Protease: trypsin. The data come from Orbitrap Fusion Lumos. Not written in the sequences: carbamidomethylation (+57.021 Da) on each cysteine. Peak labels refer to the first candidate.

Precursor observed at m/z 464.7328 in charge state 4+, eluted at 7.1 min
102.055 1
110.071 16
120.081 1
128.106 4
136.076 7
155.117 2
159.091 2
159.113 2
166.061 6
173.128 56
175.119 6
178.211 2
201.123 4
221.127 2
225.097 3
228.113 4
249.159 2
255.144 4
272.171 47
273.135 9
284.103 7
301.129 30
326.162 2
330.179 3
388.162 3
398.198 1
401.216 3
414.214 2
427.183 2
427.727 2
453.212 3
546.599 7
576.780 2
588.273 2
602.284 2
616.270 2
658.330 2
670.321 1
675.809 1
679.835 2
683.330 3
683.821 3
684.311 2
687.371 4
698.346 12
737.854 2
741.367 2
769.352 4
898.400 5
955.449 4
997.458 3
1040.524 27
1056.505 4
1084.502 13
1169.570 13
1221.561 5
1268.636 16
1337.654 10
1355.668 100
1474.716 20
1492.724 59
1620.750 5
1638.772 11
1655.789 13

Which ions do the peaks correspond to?
* 175.119 = y1
* 272.171 = y2
* 401.216 = y3
* 698.346 = y6
* 427.727 = y7^2
* 1040.524 = y8
* 1169.570 = y9
* 1268.636 = y10
* 1355.668 = y11
* 1492.724 = y12
* 1655.789 = y13
* 201.123 = b2
* 588.273 = b5
* 255.144 = y2-17
* 1337.654 = y11-18
* 1474.716 = y12-18
* 737.854 = y12-18^2
* 1638.772 = y13-17
* 173.128 = a2
* 225.097 = internal-HS
* 273.135 = internal-YH-28
* 301.129 = internal-YH
* 388.162 = internal-YHS
* 414.214 = internal-LYH
* 427.183 = internal-PAEE
* 453.212 = internal-HSVE
* 102.055 = E immonium
* 110.071 = H immonium
* 136.076 = Y immonium
* 159.091 = W immonium

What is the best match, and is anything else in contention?
SLYHSVEWRPAEEPR
Conf.: 0.99
Next best: none

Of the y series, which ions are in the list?
y1, y2, y3, y6, y7, y8, y9, y10, y11, y12 and y13.

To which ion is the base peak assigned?
That's y11 at m/z 1355.668, in other words the last 11 residues (SVEWRPAEEPR), charge 1+.